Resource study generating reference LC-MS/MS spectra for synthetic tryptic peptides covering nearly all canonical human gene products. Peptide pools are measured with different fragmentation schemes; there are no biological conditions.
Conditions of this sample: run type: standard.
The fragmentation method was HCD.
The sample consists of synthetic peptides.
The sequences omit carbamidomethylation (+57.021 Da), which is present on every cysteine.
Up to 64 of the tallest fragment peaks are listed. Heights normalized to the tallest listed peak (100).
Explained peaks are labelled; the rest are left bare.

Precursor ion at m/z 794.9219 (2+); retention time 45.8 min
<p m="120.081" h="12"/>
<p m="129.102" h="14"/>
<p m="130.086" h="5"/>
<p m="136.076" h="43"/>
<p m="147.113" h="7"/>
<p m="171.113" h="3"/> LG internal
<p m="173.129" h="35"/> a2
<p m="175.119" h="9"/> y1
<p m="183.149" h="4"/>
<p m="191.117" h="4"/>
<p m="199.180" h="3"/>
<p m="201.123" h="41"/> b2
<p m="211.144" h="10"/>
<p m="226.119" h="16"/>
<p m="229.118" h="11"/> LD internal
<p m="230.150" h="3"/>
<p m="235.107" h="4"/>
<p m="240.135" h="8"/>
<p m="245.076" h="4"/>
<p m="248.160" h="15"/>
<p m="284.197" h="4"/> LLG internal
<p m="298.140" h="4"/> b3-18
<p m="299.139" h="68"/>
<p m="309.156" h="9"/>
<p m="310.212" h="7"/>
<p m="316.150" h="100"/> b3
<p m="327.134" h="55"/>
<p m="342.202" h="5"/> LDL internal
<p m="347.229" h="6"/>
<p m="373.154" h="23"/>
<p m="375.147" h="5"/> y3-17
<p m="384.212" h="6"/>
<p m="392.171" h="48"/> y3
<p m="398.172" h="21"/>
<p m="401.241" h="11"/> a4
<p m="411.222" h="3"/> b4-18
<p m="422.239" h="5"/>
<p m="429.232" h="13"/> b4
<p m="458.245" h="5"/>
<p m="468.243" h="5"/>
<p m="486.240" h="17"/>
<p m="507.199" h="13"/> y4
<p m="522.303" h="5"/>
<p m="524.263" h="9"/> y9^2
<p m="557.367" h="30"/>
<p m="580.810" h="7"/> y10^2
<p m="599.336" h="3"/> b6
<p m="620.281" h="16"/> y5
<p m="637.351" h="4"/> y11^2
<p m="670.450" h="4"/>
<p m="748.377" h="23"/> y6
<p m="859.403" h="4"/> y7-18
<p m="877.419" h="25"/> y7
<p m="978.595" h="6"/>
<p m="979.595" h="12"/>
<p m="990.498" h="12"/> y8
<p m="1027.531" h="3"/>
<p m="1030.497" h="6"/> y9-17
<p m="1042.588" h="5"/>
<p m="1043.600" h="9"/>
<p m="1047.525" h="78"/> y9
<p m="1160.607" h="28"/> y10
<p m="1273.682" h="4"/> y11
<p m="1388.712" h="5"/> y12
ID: SLDLLGLEKLDCGR [99%]
Molecular formula: C67H117N19O23S | Backbone bonds with an ion: 11 of 13 | Precursor neutral mass: 1587.829 Da | Order taken from the database: S1-L2, C12-G13